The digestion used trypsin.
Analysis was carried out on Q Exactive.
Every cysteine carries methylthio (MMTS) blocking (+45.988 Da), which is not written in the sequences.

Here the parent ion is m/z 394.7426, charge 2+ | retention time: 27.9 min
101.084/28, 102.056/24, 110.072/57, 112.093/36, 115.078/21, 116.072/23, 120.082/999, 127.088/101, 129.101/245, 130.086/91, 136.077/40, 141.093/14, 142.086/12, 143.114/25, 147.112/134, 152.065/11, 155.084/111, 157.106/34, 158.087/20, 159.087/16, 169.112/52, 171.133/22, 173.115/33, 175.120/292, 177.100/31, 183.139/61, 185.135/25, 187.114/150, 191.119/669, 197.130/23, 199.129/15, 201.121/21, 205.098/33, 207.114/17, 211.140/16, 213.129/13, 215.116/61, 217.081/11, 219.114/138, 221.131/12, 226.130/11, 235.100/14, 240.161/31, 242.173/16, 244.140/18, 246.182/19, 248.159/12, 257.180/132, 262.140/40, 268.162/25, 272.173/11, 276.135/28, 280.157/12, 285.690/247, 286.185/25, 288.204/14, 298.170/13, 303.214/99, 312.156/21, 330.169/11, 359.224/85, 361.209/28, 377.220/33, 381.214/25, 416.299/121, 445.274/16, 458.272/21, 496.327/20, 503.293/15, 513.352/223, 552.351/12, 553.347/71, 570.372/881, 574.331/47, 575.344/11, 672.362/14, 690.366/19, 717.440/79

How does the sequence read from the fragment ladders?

The precursor's neutral mass is 787.471 Da, given m/z 394.7426 and charge 2+.

y series, read from the C-terminus, starting from water plus a proton (19.018):
y1 175.120: +156.102 = R
y2 303.214: +128.094 = K
y3 416.299: +113.085 = L/I
y4 513.352: +97.053 = P
y5 570.372: +57.020 = G
y6 717.440: +147.068 = F
How far from the last y ion to MH+? 71.04 = A

The b-ion series, read from the N-terminus, with a start of 1.007 (one proton):
b2 219.114: +218.107 = a gap that may be A + F (this step gives no order)
b3 276.135: +57.021 = G

The peptide in the match is AFGPIKR, at 787.470 Da by calculation. The steps do not tell L from I, so the letters chosen there are not shown by the ladders.

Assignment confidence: 0.99
Peaks accounted for:
175.12 y1
303.21 y2
416.30 y3
513.35 y4
257.18 y4^2
570.37 y5
285.69 y5^2
717.44 y6
359.22 y6^2
219.11 b2
276.14 b3
286.19 y2-17
496.33 y4-17
553.35 y5-17
191.12 a2
127.09 internal-GP-28
155.08 internal-GP
205.10 internal-FG
120.08 imm(F)